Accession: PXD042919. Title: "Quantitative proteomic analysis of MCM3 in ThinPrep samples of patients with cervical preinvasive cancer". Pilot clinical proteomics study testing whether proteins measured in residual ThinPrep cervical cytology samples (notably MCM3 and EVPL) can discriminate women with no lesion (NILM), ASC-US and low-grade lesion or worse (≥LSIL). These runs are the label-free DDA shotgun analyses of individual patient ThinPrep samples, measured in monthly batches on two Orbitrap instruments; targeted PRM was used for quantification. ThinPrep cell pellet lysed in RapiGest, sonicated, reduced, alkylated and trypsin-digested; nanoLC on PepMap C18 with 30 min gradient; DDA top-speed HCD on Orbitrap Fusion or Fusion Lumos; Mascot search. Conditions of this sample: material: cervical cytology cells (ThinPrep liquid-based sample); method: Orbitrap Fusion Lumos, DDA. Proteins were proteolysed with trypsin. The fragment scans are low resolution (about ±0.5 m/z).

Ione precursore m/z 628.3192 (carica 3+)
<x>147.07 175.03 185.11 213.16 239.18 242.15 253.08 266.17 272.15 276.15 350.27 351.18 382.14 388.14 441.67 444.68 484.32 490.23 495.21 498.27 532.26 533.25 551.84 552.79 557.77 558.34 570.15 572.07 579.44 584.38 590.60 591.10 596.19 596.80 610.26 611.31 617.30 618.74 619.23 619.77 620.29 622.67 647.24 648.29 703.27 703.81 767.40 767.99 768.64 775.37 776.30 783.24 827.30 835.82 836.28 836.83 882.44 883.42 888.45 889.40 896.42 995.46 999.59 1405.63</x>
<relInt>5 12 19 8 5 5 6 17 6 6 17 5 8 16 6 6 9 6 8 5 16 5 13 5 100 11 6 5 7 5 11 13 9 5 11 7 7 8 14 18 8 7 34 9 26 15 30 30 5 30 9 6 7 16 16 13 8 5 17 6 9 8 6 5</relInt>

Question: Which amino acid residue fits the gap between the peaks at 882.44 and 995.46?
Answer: A difference of 113.02 is observed; it matches leucine or isoleucine (L/I), residue mass 113.08.

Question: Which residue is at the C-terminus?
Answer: Arginine, i.e. R.

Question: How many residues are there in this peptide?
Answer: 16 residues long.

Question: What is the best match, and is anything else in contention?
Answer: IVHKGDECILKDNNER
Certainty: 99%
Alternatives: n/a

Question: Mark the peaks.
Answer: 175.03: y_1, 532.26: y_4, 647.24: y_5, 775.37: y_6, 388.14: y_6++, 888.45: y_7, 617.30: y_10++, 1405.63: y_12, 703.27: y_12++, 767.40: y_13++, 835.82: y_14++, 557.77: y_14+++, 590.60: y_15+++, 213.16: b_2, 350.27: b_3, 882.44: b_8, 441.67: b_8++, 995.46: b_9, 498.27: b_9++, 619.23: b_11++, 185.11: a_2, 610.26: b_11-H2O++ or b_11-NH3++, 351.18: b_3 M+1, 533.25: y_4 M+1, 648.29: y_5 M+1, 776.30: y_6 M+1, 883.42: b_8 M+1, 889.40: y_7 M+1

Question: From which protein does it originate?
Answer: Desmoplakin (DSP, P15924), residues 475 to 490.

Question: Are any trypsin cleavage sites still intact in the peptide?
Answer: missed=2; after K4 and K11.